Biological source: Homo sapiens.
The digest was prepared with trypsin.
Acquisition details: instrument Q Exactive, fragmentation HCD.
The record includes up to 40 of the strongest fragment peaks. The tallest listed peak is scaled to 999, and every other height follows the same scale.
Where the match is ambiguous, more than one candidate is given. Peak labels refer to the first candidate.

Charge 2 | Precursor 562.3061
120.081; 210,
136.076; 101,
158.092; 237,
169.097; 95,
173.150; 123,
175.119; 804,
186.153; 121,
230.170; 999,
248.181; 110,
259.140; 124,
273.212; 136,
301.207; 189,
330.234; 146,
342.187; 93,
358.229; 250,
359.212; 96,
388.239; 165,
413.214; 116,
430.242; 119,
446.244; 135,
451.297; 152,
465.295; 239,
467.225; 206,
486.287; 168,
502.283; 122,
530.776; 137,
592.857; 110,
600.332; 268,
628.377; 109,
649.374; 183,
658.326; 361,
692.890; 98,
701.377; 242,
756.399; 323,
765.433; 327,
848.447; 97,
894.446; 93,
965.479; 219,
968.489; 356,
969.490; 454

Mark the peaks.
y1 +R 175.119
b1 +[+229.1629]-Q 358.229
b2 +Q 486.287
b3 +N 600.332
b4 +T 701.377
b5 +F 848.447
y1-NH3 158.092
y2-NH3 259.140
a1 330.234
imm F 120.081
intact tag 230.170

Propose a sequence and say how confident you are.
1. [+229.1629]-QQNTFTR (99%)

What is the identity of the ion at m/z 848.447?
The peak at m/z 848.447 is b5: the first 5 residues (QQNTF), charge 1+.

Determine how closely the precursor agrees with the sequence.
The m/z calculates to 562.3065, so the error is -0.7 ppm.

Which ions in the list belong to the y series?
y1.

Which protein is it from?
Filamin-A (FLNA, P21333), residues 45 to 51; it is shared, with other genes numbering 2.